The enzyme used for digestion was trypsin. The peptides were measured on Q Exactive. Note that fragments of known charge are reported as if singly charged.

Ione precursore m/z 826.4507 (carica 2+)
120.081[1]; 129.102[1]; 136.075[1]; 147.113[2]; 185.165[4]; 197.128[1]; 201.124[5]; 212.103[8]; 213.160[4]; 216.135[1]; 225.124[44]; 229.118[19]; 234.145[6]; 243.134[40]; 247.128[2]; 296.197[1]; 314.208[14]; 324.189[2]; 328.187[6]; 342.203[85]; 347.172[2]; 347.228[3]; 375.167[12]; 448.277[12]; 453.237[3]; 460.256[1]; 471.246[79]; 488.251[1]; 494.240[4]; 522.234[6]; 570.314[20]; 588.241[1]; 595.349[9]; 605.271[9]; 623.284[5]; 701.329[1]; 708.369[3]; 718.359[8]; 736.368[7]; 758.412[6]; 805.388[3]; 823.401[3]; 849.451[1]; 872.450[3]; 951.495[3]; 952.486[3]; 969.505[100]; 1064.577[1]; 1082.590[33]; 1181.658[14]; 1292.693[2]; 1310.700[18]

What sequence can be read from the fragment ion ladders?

The precursor ion (m/z 826.4507, charge 2+) has a neutral mass of 1650.887 Da.

Reading the y ions from the C-terminus, with water plus a proton (19.018) as the start:
y1 147.113: +128.095 = K
y2 234.145: +87.032 = S
y3 347.228: +113.083 = L/I
y4 448.277: +101.049 = T
y5 595.349: +147.072 = F
y6 758.412: +163.063 = Y
y7 872.450: +114.038 = N
y8 969.505: +97.055 = P
y9 1082.590: +113.085 = L/I
y10 1181.658: +99.068 = V
y11 1310.700: +129.042 = E
MH+ minus the last y ion: 341.19 = an unresolved gap

Start at 1.007 (a proton) and follow the b series from the N-terminus:
b2 243.134: +242.127 = possibly E + L/I, or K + N
b3 342.203: +99.069 = V
b4 471.246: +129.043 = E
b5 570.314: +99.068 = V

Putting the steps together: <242.127>VEVLPNYFTLSK. This is not a full sequence. Mass does not tell L from I, so L stands for either.

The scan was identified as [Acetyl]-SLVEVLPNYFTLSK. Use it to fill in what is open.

242.127: [Acetyl]-SL, 242.127 by calculation
Its calculated mass is 1650.887 Da, and the precursor gives 1650.887.

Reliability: almost certain, 99%
Peaks accounted for:
  969.505 y8
  342.203 b3
  471.246 b4
  225.124 b2-H2O
  243.134 b2
  1082.590 y9
  570.314 b5
  229.118 internal-VE
  1310.700 y11
  314.208 a3
  1181.658 y10
  375.167 internal-PNY
  448.277 y4
  595.349 y5
  212.103 internal-PN
  736.368 internal-PNYFTL
  758.412 y6
  522.234 internal-PNYF
  328.187 internal-VEV
  234.145 y2
  623.284 internal-PNYFT
  201.124 internal-LS
  213.160 internal-LV
  185.165 internal-LV-CO
  453.237 b4-H2O
  951.495 y8-H2O
  872.450 y7
  952.486 y8-NH3
  347.228 y3
  324.189 b3-H2O
  147.113 y1
  1292.693 y11-H2O
  136.075 Imm-Y
  1064.577 y9-H2O
  129.102 y1-H2O
  120.081 Imm-F
  488.251 internal-LPNY
  216.135 y2-H2O